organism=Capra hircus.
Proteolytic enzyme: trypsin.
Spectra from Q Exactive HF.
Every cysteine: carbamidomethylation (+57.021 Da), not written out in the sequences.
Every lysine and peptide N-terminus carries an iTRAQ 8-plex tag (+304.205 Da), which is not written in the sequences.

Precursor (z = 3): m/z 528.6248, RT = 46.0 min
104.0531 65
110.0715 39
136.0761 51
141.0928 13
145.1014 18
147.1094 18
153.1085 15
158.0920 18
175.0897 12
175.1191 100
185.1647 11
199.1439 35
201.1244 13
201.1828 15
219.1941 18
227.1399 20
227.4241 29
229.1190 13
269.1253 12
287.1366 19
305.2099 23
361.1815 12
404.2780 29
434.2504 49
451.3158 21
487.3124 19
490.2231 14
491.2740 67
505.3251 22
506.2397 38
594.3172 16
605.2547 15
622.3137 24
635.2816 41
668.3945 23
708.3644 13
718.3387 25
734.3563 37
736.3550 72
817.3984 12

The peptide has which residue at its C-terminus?
Arginine, R.

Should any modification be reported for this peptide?
No, none.

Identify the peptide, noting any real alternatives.
#1 VTYVVLDEADR | 99%

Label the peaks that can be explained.
136.0761 [imm. Y], 158.0920 [y_1-17], 175.1191 [y_1], 305.2099 [tag ion], 361.1815 [y_3], 404.2780 [b_1], 487.3124 [b_2-18], 490.2231 [y_4], 505.3251 [b_2], 605.2547 [y_5], 668.3945 [b_3], 718.3387 [y_6], 817.3984 [y_7]
Probable second peptide in the scan: EGMNIVEAMER/3 at m/z 528.27, with 491.2740 [b_2], 506.2397 [y_4], 622.3137 [b_3], 635.2816 [y_5], 736.3550 [b_4]